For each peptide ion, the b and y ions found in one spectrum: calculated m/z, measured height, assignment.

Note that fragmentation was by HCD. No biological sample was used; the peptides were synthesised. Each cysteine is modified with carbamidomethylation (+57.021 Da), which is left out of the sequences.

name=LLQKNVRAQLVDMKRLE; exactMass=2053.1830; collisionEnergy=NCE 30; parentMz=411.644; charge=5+
148.06: 9 = y1
227.18: 6 = b2
273.17: 5 = y4^2
338.69: 100 = y5^2
396.21: 10 = y6^2
417.25: 24 = y3
445.74: 4 = y7^2
486.61: 4 = y12^3
502.28: 3 = y8^2
524.63: 8 = y13^3
526.32: 16 = b9^2
545.34: 40 = y4
582.86: 5 = b10^2
610.01: 4 = y15^3
676.38: 12 = y5
786.44: 12 = y13^2
791.41: 28 = y6
890.48: 6 = y7
//

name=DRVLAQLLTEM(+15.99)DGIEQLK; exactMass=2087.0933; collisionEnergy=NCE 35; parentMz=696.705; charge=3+
147.11: 47 = y1
260.20: 25 = y2
272.14: 3 = b2
278.17: 6 = b5^2
342.20: 21 = b6^2
388.26: 13 = y3
398.74: 22 = b7^2
455.28: 5 = b8^2
475.24: 6 = y8^2
484.29: 15 = b4
505.80: 19 = b9^2
517.30: 29 = y4
539.76: 3 = y9^2
555.32: 30 = b5
590.28: 6 = y10^2
630.38: 7 = y5
683.38: 100 = b6
687.40: 31 = y6
796.47: 93 = b7
802.43: 29 = y7
909.55: 31 = b8
949.47: 20 = y8
1010.60: 10 = b9
1078.51: 13 = y9
1139.64: 5 = b10
1179.56: 22 = y10
1292.64: 4 = y11
//

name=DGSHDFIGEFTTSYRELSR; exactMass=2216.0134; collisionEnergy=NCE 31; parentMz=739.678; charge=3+
173.06: 1 = b2
175.12: 16 = y1
375.24: 7 = y3
397.15: 24 = b4
504.28: 2 = y4
512.17: 30 = b5
556.79: 2 = y9^2
630.32: 22 = y10^2
659.24: 18 = b6
694.84: 7 = y11^2
723.35: 85 = y12^2
772.33: 12 = b7
779.90: 52 = y13^2
829.35: 2 = b8
853.43: 83 = y14^2
910.94: 100 = y15^2
958.39: 6 = b9
979.47: 10 = y16^2
1021.96: 2 = b18^2
1022.99: 2 = y17^2
//

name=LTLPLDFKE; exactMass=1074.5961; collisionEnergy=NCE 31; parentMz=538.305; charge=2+
148.06: 5 = y1
215.14: 33 = b2
276.16: 9 = y2
326.17: 20 = y5^2
328.22: 2 = b3
374.70: 41 = y6^2
423.22: 18 = y3
431.24: 15 = y7^2
538.25: 15 = y4
651.33: 9 = y5
748.39: 100 = y6
861.47: 27 = y7
962.52: 12 = y8
//

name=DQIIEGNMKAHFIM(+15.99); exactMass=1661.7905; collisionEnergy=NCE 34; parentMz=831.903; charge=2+
166.05: 10 = y1
244.09: 100 = b2
279.14: 6 = y2
357.18: 36 = b3
426.21: 4 = y3
470.26: 5 = b4
532.75: 1 = y9^2
563.26: 6 = y4
597.28: 3 = y10^2
619.30: 2 = b11^2
634.30: 5 = y5
653.82: 2 = y11^2
762.40: 2 = y6
893.44: 2 = y7
1007.48: 2 = y8
1029.50: 2 = b9
1064.50: 8 = y9
1193.54: 8 = y10
1306.63: 4 = y11
//

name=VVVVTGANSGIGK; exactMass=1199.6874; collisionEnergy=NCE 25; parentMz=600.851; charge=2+
147.11: 1 = y1
199.14: 87 = b2
204.13: 9 = y2
298.21: 66 = b3
317.22: 1 = y3
374.24: 2 = y4
397.28: 18 = b4
402.71: 7 = y9^2
452.25: 4 = y10^2
461.27: 3 = y5
498.33: 10 = b5
501.78: 13 = y11^2
551.32: 1 = y12^2
555.35: 1 = b6
575.31: 7 = y6
626.39: 1 = b7
646.35: 8 = y7
703.37: 55 = y8
740.43: 1 = b8
804.42: 100 = y9
827.46: 1 = b9
884.48: 1 = b10
903.49: 58 = y10
997.57: 2 = b11
1002.56: 56 = y11
1054.59: 1 = b12
1101.63: 2 = y12
//

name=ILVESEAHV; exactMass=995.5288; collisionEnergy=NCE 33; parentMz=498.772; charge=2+
118.09: 1 = y1
227.18: 73 = b2
255.15: 74 = y2
326.18: 25 = y3
326.24: 3 = b3
385.69: 2 = y7^2
442.23: 1 = y8^2
455.22: 6 = y4
455.29: 1 = b4
542.26: 40 = y5
671.30: 58 = y6
770.37: 100 = y7
883.45: 24 = y8
//

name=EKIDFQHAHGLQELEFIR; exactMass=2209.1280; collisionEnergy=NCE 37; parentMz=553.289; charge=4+
175.12: 42 = y1
218.14: 2 = y3^2
258.14: 5 = b2
288.20: 19 = y2
300.15: 1 = b7^3
339.20: 1 = y5^2
369.52: 1 = b9^3
371.23: 10 = b3
388.52: 1 = b10^3
426.22: 5 = b11^3
435.27: 72 = y3
468.91: 1 = b12^3
486.26: 4 = b4
511.92: 1 = b13^3
553.77: 2 = b9^2
564.31: 100 = y4
582.28: 13 = b10^2
633.32: 2 = b5
638.83: 15 = b11^2
656.85: 1 = y11^2
677.40: 35 = y5
702.85: 7 = b12^2
725.38: 2 = y12^2
761.38: 1 = b6
767.38: 5 = b13^2
806.44: 19 = y6
862.95: 1 = y14^2
888.44: 1 = b15^2
898.44: 1 = b7
920.46: 2 = y15^2
934.50: 4 = y7
969.48: 2 = b8
1047.58: 1 = y8
1104.60: 2 = y9
1106.54: 1 = b9
1163.56: 2 = b10
1241.66: 1 = y10
1276.64: 2 = b11
1312.70: 1 = y11
//

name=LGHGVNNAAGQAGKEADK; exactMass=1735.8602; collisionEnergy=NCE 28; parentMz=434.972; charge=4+
147.11: 15 = y1
171.11: 4 = b2
262.14: 5 = y2
289.66: 1 = b6^2
308.17: 4 = b3
324.17: 11 = y6^2
333.18: 10 = y3
346.68: 15 = b7^2
359.69: 27 = y7^2
365.19: 4 = b4
382.20: 7 = b8^2
387.19: 5 = y12^3
423.72: 4 = y8^2
425.21: 1 = y13^3
446.23: 1 = b10^2
452.23: 80 = y9^2
462.22: 8 = y4
464.26: 9 = b5
487.75: 100 = y10^2
523.27: 21 = y11^2
530.93: 2 = b17^3
574.28: 2 = b13^2
578.30: 18 = b6
580.29: 5 = y12^2
590.31: 3 = y5
647.34: 27 = y6
692.35: 28 = b7
715.36: 2 = y15^2
718.37: 38 = y7
763.38: 1 = b8
846.43: 3 = y8
903.45: 6 = y9
//